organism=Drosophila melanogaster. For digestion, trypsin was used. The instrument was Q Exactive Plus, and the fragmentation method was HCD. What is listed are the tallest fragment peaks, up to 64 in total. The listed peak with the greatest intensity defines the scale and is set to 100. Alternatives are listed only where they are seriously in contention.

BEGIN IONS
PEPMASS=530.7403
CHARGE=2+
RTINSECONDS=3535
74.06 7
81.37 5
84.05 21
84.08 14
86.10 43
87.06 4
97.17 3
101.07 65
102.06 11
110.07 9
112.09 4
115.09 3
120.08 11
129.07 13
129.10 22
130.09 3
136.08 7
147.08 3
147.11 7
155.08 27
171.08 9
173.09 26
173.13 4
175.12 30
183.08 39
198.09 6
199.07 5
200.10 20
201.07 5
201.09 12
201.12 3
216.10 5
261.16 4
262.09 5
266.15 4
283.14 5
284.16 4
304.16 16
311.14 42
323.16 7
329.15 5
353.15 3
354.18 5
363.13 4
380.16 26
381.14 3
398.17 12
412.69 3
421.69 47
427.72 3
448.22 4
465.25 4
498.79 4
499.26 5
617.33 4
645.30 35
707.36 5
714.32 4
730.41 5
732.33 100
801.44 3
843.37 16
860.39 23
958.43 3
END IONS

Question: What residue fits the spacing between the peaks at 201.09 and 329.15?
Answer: A difference of 128.06 is observed; it matches glutamine (Q), residue mass 128.06.

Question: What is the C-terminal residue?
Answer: The residue is arginine (R).

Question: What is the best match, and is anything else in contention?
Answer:
* EAQSIC[+125.0477]ER [0.99]

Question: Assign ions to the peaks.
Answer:
y1 175.12
y2 304.16
y4 645.30
y4^2 323.16
y5 732.33
y6 860.39
b2 201.09
b3 329.15
y5-H2O 714.32
y6-NH3 843.37
y6-H2O^2 421.69
b2-H2O 183.08
b3-H2O 311.14
b4-H2O 398.17
a1 102.06
a2 173.09
internal SI-CO 173.13
internal QS-H2O 198.09
internal AQ 200.10
internal SI 201.12
internal QS 216.10
Imm-E-H2O 84.05
Imm-L/I 86.10
Imm-Q 101.07
Imm-R-NH3 112.09

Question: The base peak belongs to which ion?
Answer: Ion: y5. m/z: 732.33. Corresponds to the last 5 residues (SICER), charge 1+.

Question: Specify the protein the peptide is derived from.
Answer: AP complex subunit beta (AP-1-2beta, Q24253), residues 237 to 244.